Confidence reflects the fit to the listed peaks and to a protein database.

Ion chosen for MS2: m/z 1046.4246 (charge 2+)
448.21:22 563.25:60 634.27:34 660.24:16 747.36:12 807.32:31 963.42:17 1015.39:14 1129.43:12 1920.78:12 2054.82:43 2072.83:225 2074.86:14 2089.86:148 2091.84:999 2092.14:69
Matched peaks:
448.21,y4
563.25,y5
634.27,y6
747.36,y7
1015.39,y9
1129.43,y10
807.32,b7
963.42,b9
2091.84,precursor
Best match: GDRSEDFGVNEDLADSDAR with an aluminium ion in place of three protons (+23.958 Da); the site is not settled [tentative, 40%]

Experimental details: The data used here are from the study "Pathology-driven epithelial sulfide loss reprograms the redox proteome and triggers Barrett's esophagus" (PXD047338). Sampled organism(s): Homo sapiens. Sample details: material: esophageal biopsy. Digested with trypsin. The data come from timsTOF Pro 2.